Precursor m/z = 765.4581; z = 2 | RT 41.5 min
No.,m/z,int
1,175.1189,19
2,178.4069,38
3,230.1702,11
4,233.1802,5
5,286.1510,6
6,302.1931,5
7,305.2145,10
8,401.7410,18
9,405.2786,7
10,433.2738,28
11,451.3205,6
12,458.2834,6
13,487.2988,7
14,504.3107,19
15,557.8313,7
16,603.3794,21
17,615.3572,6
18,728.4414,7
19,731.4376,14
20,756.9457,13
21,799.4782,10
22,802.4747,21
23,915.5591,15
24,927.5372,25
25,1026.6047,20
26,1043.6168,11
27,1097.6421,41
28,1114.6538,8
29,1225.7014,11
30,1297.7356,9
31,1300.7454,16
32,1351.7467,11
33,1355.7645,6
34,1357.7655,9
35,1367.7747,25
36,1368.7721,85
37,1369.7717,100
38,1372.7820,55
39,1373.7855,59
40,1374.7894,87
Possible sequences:
1) [+304.2071]-QAVQALQALQR: almost certain
PTMs: a TMTpro tag on the N-terminus
Theoretical neutral mass: 1528.9010 Da
Mass error: +0.4 ppm
Share of listed intensity explained: 35%
Protein's organism: Homo sapiens
Neutral mass: 1528.902 Da
Fragment assignments:
  1097.64 y10
  433.27 b1
  927.54 y8
  802.47 b5
  603.38 b3
  1026.60 y9
  175.12 y1
  504.31 b2
  915.56 b6
  731.44 b4
  756.95 precursor-NH3++
  1043.62 b7
  799.48 y7
  305.21 intact tag
  1114.65 b8
  487.30 y4
  405.28 a1
  728.44 y6
  286.15 y2-NH3
  615.36 y5

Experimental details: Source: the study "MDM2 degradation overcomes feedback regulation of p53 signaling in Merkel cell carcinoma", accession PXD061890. The sample was obtained from Homo sapiens. Peptides were generated by digestion with trypsin. Precursors were fragmented using HCD; instrument: Orbitrap Fusion Lumos.